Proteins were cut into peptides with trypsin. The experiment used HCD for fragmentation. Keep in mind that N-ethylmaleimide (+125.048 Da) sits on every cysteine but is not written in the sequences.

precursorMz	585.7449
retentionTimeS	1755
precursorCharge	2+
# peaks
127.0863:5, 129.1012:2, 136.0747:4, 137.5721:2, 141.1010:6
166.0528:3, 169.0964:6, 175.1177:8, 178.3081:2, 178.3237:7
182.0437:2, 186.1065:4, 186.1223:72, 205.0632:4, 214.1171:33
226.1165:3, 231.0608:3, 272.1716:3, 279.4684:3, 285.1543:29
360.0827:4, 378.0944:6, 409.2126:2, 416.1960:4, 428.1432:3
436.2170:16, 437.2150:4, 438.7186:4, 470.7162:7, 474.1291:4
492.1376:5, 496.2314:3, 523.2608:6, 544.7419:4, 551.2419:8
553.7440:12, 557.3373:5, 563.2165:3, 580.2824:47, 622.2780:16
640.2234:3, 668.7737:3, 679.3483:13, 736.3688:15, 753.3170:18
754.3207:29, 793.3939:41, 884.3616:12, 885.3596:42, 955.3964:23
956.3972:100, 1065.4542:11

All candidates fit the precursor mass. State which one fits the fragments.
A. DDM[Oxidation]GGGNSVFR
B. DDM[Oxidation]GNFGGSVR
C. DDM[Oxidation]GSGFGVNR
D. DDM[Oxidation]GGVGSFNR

Answer: D
The number of matched b and y ions is 8 for A, 6 for B, 6 for C and 10 for D.

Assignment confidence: 99%
Matched peaks:
- 580.2824: y5
- 793.3939: y8
- 736.3688: y7
- 679.3483: y6
- 553.7440: precursor-CH4SO++
- 175.1177: y1
- 470.7162: y9++
- 523.2608: y4
- 378.0944: b3
- 492.1376: b5
- 438.7186: y9-CH4SO++
- 360.0827: b3-H2O
- 474.1291: b5-H2O
- 231.0608: b2
Probably co-isolated: NVAMMADSSSR (2+), giving b2 214.1171, b3 285.1543, b4 416.1960, y5 551.2419, y6 622.2780, y7 753.3170, y8 884.3616, y9 955.3964